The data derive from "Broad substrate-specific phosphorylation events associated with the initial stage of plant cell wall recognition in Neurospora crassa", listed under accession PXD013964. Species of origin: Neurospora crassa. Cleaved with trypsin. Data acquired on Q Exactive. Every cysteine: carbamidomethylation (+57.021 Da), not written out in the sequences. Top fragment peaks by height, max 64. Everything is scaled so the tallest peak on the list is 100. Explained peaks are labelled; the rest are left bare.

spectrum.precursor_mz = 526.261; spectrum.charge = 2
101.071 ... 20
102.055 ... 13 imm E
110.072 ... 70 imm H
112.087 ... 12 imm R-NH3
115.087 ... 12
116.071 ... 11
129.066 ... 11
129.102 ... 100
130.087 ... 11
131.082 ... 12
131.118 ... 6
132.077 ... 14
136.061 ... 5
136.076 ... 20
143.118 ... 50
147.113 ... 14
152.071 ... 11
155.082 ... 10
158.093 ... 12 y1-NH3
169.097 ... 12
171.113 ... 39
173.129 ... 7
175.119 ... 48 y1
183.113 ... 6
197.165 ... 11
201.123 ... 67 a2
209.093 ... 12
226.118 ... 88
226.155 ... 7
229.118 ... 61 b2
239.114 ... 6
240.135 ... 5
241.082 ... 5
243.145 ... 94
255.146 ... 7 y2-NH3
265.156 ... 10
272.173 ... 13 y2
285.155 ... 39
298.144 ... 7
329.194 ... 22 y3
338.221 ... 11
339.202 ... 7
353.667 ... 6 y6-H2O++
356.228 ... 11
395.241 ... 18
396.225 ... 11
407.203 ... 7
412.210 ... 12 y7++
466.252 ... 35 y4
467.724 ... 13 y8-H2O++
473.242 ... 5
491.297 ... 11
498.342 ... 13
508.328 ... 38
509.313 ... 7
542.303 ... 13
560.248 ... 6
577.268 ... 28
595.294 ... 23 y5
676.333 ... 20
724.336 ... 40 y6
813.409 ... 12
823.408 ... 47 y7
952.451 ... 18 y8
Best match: VEVEEHGPR
ID confidence: 0.99
Modifications: none | Molecular formula: C44H70N14O16 | Calculated mass: 1050.5094 Da | Intensity explained: 37% | Backbone bonds with an ion: 8 of 8 | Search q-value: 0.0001 | Protein match: Ribosome production factor 2 homolog (NCU08595, Q7SCN3) | Protein positions: 227-235 | Residues the ladder does not order: none